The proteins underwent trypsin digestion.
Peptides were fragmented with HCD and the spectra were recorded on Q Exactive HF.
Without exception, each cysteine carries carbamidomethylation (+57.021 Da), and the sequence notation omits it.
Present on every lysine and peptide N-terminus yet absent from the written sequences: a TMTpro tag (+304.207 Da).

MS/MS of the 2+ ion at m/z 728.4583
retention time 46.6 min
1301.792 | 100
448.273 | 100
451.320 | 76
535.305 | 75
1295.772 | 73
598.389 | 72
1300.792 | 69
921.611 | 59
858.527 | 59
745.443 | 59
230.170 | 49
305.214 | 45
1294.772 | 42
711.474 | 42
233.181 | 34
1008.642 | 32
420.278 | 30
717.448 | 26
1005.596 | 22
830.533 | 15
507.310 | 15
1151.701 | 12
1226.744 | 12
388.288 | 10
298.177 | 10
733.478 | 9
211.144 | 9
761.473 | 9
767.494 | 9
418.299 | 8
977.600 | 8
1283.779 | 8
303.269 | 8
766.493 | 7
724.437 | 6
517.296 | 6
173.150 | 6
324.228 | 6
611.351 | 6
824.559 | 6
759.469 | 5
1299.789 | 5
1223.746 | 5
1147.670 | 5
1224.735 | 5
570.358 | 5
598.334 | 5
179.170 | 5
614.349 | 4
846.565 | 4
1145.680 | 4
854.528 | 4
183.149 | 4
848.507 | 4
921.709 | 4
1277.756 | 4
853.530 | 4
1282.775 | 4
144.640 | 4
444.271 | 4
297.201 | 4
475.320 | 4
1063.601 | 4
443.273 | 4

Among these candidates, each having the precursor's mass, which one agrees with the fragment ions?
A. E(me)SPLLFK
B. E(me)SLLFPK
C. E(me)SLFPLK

A - E(me)SPLLFK.

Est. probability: 90%
Annotation: {"183.149": "internal PL-CO", "211.144": "internal PL", "298.177": "internal SPL", "305.214": "tag ion", "324.228": "internal PLL", "420.278": "a1", "448.273": "b1", "451.320": "y1", "507.310": "a2", "517.296": "b2-H2O", "535.305": "b2", "598.389": "y2", "614.349": "b3-H2O", "711.474": "y3", "717.448": "a4", "745.443": "b4", "824.559": "y4", "830.533": "a5", "858.527": "b5", "921.611": "y5", "977.600": "a6", "1005.596": "b6", "1008.642": "y6"}